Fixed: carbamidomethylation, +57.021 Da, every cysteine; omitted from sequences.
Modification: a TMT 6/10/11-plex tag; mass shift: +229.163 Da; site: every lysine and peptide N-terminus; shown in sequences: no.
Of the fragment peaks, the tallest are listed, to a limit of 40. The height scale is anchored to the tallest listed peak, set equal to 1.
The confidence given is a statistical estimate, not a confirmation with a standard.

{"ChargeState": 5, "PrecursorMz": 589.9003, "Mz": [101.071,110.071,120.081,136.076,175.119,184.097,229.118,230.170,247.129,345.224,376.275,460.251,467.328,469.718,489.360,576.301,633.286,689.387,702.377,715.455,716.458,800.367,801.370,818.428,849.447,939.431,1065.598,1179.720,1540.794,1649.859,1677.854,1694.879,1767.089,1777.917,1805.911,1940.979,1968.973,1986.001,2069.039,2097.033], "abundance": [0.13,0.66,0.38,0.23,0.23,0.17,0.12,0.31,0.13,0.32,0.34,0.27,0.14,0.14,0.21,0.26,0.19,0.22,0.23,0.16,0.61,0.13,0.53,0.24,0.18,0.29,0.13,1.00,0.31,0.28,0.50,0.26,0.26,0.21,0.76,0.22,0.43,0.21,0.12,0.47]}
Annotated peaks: 175.119 (y1 +R), 345.224 (y3 +AV), 460.251 (y4 +D), 702.377 (y6 +LE), 849.447 (y7 +F), 633.286 (b3 +DCQ), 1540.794 (b9), 1677.854 (b10 +H), 1805.911 (b11 +Q), 1968.973 (b12 +Y), 2097.033 (b13 +Q), 2069.039 (y15-17), 1649.859 (a10), 1777.917 (a11), 1940.979 (a12), 101.071 (Q immonium), 110.071 (H immonium), 120.081 (F immonium), 136.076 (Y immonium), 230.170 (tag ion)
Sequences that fit:
  DCQLNAHKDHQYQFLEDAVR: 99%
Formula: C122[13C]8H199N35[15N]2O39S | Backbone bonds with an ion: 10 of 19 | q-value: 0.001 | Source protein: Transcription intermediary factor 1-beta (TRIM28, Q13263) | Residues: 231-250 | Order not fixed by the main ion series: D1-Q3, L4-D9, L15-E16, A18-V19

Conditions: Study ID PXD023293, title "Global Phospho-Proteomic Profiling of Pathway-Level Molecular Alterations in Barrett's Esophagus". The sample originates from Homo sapiens. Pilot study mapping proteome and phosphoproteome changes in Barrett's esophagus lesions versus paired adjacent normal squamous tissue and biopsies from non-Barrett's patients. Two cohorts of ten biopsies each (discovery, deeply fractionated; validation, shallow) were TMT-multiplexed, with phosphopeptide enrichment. Experimental condition: material: esophageal biopsy; multiplexed: Barrett's esophagus, paired adjacent normal and non-Barrett's control biopsies. The peptides result from digestion with trypsin. The mass spectrometer used for acquisition was Q Exactive HF-X. Multiply charged fragments may be listed at their singly charged m/z, since the data were charge-deconvoluted.